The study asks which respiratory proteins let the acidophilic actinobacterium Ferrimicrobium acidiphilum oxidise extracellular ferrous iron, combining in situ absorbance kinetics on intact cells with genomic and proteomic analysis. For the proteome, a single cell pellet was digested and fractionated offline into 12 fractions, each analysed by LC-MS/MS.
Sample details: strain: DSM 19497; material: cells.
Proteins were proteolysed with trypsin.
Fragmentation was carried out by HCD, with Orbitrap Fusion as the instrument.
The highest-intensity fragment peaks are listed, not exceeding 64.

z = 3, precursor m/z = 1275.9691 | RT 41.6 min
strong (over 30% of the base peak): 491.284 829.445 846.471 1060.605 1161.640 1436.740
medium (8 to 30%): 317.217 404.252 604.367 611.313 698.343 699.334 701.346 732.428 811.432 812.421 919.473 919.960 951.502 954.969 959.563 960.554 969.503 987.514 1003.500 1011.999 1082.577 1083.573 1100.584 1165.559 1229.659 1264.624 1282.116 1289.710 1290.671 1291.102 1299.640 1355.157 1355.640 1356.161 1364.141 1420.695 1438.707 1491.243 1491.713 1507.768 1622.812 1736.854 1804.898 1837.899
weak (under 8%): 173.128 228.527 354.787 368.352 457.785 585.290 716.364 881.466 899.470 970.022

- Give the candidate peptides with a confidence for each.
  1) SLSVNTNISAIEAYNNLNATNNAM(ox)QTTINQLSSGLK | 99%

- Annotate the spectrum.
    173.128 a2
  317.217 y3
  404.252 y4
  491.284 y5
  585.290 b6-NH3
  604.367 y6
  698.343 b7-H2O
  699.334 b7-NH3
  716.364 b7
  732.428 y7
  811.432 b8-H2O
  812.421 b8-NH3
  829.445 b8
  846.471 y8
  959.563 y9
  969.503 b10-H2O
  987.514 b10
  1060.605 y10
  1082.577 b11-H2O
  1083.573 b11-NH3
  1100.584 b11
  1161.640 y11
  1229.659 b12
  1289.710 y12
  1355.157 y25-NH3++
  1436.740 y13
  1507.768 y14
  1804.898 b17

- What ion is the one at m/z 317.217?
  For m/z 317.217, the assignment is y3: the last 3 residues (GLK), charge 1+.

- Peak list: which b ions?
  b7, b8, b10, b11, b12 and b17.

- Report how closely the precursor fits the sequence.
  With a calculated m/z of 1275.9690, the error comes to +0.1 ppm.

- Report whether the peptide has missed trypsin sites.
  The peptide contains none.